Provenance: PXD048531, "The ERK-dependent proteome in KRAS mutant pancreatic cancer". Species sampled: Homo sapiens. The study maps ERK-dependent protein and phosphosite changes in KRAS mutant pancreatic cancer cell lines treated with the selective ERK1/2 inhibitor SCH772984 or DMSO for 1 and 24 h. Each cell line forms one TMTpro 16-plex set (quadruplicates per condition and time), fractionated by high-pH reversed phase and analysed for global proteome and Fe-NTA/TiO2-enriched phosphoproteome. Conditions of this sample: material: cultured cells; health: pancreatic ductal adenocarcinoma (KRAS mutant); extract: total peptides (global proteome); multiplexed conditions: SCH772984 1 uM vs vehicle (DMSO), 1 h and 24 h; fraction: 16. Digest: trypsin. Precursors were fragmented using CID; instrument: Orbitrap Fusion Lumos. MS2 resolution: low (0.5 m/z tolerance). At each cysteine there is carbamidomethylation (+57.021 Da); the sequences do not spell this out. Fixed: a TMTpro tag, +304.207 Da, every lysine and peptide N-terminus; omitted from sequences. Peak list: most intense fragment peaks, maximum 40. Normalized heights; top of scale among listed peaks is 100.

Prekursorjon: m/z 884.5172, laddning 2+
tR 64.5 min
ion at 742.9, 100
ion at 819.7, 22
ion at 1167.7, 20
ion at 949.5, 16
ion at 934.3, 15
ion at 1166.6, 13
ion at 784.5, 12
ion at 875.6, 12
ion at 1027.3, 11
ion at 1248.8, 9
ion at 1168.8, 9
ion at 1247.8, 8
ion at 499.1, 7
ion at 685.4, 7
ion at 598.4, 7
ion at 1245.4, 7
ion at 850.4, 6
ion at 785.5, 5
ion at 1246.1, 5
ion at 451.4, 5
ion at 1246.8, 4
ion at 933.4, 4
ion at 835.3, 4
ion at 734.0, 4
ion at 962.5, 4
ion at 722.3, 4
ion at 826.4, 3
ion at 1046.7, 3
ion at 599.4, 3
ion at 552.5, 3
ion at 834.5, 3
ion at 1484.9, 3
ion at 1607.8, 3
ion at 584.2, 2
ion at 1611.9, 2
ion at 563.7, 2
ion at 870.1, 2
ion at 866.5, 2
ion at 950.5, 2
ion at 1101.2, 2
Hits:
1. ACSVGAVPGITK | 90%
Molecular formula: C65[13C]14H136N16[15N]4O22S
Calculated monoisotopic mass: 1767.0210 Da
Intensity explained: 19%
Cleavages seen: 4 of 11
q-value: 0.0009
Protein match: Guanine nucleotide-binding protein-like 3-like protein (GNL3L, Q9NVN8)
Protein positions: 277-288
Protein's organism: Homo sapiens
Measured neutral mass: 1767.020 Da
What each peak is: y1 (451.4); y2 (552.5); y5 (819.7); b6 (850.4); precursor-H2O^2 (875.6); b7 (949.5); b7+i (950.5)